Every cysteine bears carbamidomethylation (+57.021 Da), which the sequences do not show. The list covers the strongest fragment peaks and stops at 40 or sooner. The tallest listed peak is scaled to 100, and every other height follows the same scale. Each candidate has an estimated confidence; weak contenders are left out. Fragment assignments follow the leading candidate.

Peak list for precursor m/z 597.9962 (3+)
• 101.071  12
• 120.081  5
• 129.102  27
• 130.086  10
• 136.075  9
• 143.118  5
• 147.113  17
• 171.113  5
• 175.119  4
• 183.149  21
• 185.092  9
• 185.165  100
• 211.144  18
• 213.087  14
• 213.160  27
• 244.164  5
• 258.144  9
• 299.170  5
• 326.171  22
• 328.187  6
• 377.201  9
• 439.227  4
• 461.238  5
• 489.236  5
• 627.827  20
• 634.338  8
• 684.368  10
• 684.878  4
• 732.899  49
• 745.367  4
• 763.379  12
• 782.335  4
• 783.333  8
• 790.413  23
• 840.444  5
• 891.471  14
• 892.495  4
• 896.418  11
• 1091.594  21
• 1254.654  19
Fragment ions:
| m/z | ion |
|---|---|
| 129.102 | y1-18 |
| 130.086 | y1-17 |
| 136.075 | imm Y |
| 147.113 | y1 |
| 183.149 | int PL-28 |
| 185.092 | int DP-28 |
| 185.165 | a2 |
| 211.144 | int PL |
| 213.087 | int DP |
| 213.160 | b2 |
| 258.144 | y2-18 |
| 326.171 | int DPL |
| 328.187 | b3 |
| 377.201 | y3 |
| 461.238 | int PLYS |
| 489.236 | int DPLY |
| 627.827 | y10^2+ |
| 634.338 | y5 |
| 684.368 | y11^2+ |
| 732.899 | y12^2+ |
| 745.367 | y6-18 |
| 763.379 | y6 |
| 790.413 | y13^2+ |
| 891.471 | y7 |
| 1091.594 | y9 |
| 1254.654 | y10 |
Peptide matches:
1. LVDPLYSIKEKETEK (confidence 0.99)
Modifications: none
Chemical formula: C81H134N18O27
Mass error: +0.1 ppm
Matched intensity: 86%
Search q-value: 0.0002
Organism: Homo sapiens
Order not shown by the fragments: L1-V2, S7-I8, K11-E12, T13-E14

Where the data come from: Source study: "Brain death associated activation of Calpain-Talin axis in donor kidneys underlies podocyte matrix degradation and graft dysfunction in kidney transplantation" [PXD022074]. The sample under study is from Homo sapiens. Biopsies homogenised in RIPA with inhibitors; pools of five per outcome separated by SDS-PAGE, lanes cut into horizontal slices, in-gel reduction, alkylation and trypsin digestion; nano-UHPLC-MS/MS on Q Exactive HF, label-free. Sample details: run type: fraction series; material: kidney cortex biopsy, pooled; fraction: gel slice 17. Protein cleavage by trypsin. Mass spectrometer used: Q Exactive HF.